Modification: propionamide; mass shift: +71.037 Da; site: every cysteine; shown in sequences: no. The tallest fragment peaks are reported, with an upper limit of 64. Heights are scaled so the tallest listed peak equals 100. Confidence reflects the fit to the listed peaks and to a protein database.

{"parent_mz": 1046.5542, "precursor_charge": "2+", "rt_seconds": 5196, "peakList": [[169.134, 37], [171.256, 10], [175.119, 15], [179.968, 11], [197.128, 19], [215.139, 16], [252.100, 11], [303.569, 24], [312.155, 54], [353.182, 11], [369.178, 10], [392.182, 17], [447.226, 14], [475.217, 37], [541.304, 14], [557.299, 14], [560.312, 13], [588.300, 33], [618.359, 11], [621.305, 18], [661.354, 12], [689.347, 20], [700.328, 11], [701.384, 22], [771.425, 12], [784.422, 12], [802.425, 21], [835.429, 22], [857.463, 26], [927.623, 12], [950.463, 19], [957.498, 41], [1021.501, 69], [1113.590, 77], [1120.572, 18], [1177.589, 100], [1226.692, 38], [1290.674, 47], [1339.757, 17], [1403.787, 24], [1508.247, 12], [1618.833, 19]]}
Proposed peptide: ITPVDYLLGVADLTGELM[+15.9949]R, confident
PTMs: oxidation on M18
Calculated monoisotopic mass: 2091.0922 Da
Precursor error: +0.8 ppm
Matched intensity: 68%
Protein: Translin-associated protein X (TSNAX, G3MY03)
Protein positions: 180-198
Precursor neutral mass: 2091.094 Da
Peak annotations: 175.119 y1+, 621.305 y5+, 835.429 y7+, 950.463 y8+, 1021.501 y9+, 1120.572 y10+, 1177.589 y11+, 1290.674 y12+, 215.139 b2+, 689.347 b6+, 802.425 b7+, 957.498 y9-CH4SO+, 1113.590 y11-CH4SO+, 1339.757 y13-CH4SO+, 197.128 b2-H2O+, 784.422 b7-H2O+, 661.354 a6+, 312.155 internal PVD, 392.182 internal DYL, 475.217 internal PVDY, 588.300 internal PVDYL, 701.384 internal PVDYLL

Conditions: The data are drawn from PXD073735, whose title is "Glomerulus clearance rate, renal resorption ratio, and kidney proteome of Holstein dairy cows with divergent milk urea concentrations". The sample is from Bos taurus. Sample details: strain: German Holstein; material: kidney cortex and medulla; medium: total mixed ration, 15% crude protein. The protease here was trypsin. The instrument in this experiment was Q Exactive HF.